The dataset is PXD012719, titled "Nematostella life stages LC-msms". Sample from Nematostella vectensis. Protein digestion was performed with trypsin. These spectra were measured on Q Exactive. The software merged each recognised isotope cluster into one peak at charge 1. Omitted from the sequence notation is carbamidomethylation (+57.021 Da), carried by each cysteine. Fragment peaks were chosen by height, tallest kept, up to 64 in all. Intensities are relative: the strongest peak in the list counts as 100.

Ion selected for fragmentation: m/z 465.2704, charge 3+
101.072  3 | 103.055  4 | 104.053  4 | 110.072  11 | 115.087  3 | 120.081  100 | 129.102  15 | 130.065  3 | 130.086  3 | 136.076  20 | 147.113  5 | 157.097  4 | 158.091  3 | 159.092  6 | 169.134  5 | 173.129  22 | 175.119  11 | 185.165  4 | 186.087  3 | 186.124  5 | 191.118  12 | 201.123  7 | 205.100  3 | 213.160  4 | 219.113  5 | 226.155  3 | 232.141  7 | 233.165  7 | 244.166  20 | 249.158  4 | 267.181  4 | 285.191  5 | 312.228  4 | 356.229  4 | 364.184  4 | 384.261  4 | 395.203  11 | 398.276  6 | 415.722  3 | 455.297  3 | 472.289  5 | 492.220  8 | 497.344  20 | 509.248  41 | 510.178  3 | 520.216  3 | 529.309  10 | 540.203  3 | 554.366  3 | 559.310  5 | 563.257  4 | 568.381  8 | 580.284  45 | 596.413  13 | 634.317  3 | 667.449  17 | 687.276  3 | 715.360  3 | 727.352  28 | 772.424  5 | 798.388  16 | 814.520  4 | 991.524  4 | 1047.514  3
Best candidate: GKVIVVAFANYGR
Chance of being right: 99%
Mods: none; Theoretical neutral mass: 1392.7878 Da; Explained intensity: 66%; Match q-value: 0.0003; Protein match: SUEL-type lectin domain-containing protein (NEMVEDRAFT_v1g142168, A7T1R8); Neutral mass: 1392.789 Da
Ion assignments: 120.081 = F immonium | 580.284 = y5+ | 509.248 = y4+ | 727.352 = y6+ | 136.076 = Y immonium | 497.344 = b5+ | 667.449 = b7+ | 798.388 = y7+ | 596.413 = b6+ | 191.118 = int AF-CO | 175.119 = y1+ | 395.203 = y3+ | 492.220 = y4-NH3+ | 232.141 = y2+ | 398.276 = b4+ | 219.113 = int AF | 186.124 = b2+ | 285.191 = b3+ | 213.160 = int VI | 312.228 = int VIV | 185.165 = int VI-CO | 814.520 = b8+ | 364.184 = y6++ | 267.181 = b3-H2O+ | 563.257 = y5-NH3+ | 158.091 = y1-NH3+ | 186.087 = int AN